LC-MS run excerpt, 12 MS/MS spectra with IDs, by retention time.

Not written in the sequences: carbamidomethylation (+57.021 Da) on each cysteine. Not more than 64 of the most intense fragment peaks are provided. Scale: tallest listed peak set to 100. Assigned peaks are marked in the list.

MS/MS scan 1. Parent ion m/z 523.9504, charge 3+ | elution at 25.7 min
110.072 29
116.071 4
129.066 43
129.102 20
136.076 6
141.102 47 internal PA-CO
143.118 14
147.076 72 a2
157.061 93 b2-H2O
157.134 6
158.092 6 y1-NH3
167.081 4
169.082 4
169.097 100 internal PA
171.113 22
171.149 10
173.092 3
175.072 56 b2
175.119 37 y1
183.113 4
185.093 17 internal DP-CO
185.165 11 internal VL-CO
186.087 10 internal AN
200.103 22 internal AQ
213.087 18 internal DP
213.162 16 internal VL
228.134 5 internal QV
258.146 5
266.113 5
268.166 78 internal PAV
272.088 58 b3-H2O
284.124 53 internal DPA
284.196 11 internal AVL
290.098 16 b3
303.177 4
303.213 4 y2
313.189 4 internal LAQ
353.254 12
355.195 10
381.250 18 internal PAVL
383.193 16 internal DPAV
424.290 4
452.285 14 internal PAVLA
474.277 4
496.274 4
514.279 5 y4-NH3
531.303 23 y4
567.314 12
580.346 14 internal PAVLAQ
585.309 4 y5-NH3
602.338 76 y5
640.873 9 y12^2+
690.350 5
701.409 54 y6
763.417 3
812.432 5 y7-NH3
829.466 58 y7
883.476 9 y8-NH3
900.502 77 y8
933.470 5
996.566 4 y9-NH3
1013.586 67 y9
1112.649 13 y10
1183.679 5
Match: SSDPAVLAQVANNKR
ID confidence: 0.99
Another precursor seems to contribute: IGSVSEPMVK, 2+, precursor 523.78. Ions: 171.113 = b2 | 258.146 = b3 | 474.277 = y4 | 690.350 = y6 | 933.470 = y9

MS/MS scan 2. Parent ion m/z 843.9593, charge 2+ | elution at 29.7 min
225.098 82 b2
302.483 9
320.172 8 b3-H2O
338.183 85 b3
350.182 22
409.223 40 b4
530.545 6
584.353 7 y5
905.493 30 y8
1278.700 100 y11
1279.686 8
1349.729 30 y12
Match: SHLAPYLPSHPLAQR
ID confidence: 0.90

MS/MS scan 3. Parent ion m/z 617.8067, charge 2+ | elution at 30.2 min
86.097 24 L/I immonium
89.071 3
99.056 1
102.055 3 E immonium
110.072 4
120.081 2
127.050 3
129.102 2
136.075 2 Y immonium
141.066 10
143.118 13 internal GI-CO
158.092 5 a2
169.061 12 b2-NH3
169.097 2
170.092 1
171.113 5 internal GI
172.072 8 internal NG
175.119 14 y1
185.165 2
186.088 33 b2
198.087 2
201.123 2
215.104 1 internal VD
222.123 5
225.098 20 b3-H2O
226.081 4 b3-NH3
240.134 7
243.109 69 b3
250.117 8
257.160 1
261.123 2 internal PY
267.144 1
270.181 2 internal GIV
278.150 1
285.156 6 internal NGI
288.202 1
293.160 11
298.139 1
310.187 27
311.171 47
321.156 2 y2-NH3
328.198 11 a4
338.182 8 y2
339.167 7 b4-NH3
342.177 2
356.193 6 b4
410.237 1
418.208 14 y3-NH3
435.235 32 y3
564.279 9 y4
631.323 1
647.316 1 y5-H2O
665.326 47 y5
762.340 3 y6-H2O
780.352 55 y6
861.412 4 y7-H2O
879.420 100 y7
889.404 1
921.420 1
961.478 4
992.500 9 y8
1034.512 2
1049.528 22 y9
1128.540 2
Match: ANGIVDTEPYR
ID confidence: 0.99

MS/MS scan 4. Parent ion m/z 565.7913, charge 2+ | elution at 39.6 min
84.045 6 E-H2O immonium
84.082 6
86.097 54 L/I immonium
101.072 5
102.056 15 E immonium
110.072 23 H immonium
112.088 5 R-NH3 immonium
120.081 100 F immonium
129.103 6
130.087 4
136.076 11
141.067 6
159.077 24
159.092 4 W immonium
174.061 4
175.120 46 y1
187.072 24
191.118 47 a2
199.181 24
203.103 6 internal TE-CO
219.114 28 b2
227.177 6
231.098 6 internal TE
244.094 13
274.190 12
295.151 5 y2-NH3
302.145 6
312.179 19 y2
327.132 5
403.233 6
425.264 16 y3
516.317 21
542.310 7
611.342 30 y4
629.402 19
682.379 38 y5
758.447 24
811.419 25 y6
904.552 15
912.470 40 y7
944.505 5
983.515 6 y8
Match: FATEAWLHR
ID confidence: 0.99

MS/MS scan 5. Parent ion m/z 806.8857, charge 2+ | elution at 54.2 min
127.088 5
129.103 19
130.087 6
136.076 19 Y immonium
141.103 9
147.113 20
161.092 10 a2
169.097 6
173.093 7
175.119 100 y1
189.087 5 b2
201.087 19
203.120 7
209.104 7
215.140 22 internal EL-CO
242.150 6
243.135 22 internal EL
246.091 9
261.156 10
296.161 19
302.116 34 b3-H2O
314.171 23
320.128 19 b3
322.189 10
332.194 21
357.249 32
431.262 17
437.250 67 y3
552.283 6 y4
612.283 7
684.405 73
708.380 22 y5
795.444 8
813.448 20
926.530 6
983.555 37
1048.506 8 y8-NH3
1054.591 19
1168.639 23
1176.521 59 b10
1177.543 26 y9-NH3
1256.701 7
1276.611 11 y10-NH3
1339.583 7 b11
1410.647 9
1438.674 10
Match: TSMVEELDRDYVR
ID confidence: 0.99

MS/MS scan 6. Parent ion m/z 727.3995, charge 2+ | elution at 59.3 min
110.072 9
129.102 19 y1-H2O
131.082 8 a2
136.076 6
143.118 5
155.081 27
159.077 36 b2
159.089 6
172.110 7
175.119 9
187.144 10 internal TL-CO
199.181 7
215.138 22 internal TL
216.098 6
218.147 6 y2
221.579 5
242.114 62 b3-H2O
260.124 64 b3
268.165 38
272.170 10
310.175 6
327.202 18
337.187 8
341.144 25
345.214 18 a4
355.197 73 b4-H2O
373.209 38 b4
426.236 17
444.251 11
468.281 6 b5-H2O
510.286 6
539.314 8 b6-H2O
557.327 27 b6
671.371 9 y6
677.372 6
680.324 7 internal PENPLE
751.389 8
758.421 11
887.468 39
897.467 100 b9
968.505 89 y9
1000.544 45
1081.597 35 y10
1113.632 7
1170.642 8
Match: SATLIAPENPLEAK
ID confidence: 0.99
Another precursor seems to contribute: DAPGLLENTVATPR, 2+, precursor 727.38. Ions: 175.119 = y1 | 272.170 = y2 | 341.144 = b4 | 1000.544 = y9 | 1113.632 = y10 | 1170.642 = y11

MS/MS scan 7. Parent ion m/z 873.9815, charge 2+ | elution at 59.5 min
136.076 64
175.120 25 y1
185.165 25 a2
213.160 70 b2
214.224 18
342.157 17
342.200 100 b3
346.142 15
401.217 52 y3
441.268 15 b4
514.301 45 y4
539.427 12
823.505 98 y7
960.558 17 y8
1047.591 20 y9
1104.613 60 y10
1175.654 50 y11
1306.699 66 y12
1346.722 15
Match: VLEVMAGSHPIVLPER
ID confidence: 0.99

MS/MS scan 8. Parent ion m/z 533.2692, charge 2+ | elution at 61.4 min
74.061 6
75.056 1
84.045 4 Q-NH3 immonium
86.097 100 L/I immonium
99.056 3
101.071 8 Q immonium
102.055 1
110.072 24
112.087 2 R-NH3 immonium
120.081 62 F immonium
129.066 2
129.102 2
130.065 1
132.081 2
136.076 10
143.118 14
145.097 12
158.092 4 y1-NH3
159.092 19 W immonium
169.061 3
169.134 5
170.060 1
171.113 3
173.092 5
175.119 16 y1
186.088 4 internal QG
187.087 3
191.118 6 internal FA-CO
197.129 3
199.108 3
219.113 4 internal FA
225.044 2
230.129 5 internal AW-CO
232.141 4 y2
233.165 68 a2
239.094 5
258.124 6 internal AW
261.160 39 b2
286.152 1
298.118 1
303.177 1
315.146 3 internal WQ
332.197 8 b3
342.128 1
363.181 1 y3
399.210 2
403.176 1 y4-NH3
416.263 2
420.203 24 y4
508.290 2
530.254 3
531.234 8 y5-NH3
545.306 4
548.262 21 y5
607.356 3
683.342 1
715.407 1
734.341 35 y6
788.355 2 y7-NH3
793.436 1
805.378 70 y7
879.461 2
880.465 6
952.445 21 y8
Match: IFAWQGMGR
ID confidence: 0.99

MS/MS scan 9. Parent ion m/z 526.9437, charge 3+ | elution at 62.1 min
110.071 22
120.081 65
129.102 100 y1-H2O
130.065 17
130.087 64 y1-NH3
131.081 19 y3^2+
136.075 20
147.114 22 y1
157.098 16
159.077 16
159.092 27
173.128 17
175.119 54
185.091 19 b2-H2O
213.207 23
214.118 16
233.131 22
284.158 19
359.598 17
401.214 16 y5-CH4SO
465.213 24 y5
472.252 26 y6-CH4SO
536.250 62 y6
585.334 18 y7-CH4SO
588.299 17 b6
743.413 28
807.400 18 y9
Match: TTTAVNIASALAGM[Oxidation]GGK
ID confidence: 0.90

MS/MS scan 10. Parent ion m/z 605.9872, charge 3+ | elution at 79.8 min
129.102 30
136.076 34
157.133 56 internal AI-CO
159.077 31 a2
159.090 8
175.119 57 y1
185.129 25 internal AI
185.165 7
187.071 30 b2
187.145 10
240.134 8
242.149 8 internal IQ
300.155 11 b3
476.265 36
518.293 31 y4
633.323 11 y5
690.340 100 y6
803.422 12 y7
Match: DAIQKEINTLGDELTR
ID confidence: 0.90

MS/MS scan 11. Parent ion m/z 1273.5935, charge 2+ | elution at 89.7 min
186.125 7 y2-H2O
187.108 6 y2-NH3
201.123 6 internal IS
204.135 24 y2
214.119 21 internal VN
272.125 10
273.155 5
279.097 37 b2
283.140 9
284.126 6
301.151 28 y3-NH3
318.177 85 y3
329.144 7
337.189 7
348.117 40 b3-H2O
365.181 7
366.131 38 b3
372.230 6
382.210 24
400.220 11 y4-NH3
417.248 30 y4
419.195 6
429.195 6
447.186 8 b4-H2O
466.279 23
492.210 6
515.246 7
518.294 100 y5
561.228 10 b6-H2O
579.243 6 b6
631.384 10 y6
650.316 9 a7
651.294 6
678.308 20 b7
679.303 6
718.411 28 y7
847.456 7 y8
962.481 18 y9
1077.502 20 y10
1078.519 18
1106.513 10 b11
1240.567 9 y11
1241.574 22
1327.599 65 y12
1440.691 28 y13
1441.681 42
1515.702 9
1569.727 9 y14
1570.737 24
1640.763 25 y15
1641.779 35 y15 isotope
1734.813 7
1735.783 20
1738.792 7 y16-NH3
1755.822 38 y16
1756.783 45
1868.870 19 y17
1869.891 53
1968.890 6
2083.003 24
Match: YDSVGGVLDAEISYDDESITVNGK
ID confidence: 0.90
Runners-up: YDSVGGVLDAEISYDEDSITVNGK, 0.05
The evidence is split between these peptides.

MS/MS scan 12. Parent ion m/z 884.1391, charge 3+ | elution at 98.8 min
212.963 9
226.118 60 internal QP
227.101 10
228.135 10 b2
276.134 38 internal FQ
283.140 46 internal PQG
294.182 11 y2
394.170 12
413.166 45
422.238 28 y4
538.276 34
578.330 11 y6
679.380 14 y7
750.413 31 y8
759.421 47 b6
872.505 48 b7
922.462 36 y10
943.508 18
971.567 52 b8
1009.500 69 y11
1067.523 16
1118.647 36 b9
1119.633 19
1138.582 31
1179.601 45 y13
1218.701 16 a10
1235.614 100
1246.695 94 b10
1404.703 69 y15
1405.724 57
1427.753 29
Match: INRLFDIVFQPQGLSGDATGVGAFK
ID confidence: 0.99

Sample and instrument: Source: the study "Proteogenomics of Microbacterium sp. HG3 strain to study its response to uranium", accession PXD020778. The analysed material came from Microbacterium sp. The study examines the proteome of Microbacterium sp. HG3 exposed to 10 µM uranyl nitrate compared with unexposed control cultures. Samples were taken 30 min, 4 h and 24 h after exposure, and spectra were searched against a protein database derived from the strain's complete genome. The sample: strain: HG3. The digest was prepared with trypsin. Instrument of acquisition: Q Exactive HF.